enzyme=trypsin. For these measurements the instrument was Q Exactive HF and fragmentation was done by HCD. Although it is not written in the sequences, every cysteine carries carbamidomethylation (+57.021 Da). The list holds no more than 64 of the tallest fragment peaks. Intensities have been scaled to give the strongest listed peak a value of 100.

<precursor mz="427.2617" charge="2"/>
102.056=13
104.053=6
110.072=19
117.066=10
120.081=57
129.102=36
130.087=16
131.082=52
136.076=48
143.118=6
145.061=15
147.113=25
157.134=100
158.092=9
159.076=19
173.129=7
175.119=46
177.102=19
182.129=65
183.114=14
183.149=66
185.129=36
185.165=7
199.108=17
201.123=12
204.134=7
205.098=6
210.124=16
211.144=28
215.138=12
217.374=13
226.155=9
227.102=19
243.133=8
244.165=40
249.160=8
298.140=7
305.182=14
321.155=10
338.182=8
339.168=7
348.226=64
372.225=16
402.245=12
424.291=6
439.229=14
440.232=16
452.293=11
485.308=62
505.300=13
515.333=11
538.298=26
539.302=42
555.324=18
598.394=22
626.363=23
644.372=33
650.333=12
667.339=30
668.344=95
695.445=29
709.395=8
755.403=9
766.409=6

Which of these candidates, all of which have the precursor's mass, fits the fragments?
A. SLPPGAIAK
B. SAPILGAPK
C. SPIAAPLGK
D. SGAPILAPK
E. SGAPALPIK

SAPILGAPK (B). Matched ions (b and y): 2 for A, 8 for B, 3 for C, 3 for D and 2 for E.

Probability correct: 99%
Fragment ions:
- y1-H2O+, 129.10
- y1-NH3+, 130.09
- a2+, 131.08
- y1+, 147.11
- b2+, 159.08
- y2-H2O+, 226.16
- y2+, 244.17
- y7++, 348.23
- y4+, 372.23
- y5+, 485.31
- y6+, 598.39
- y7+, 695.45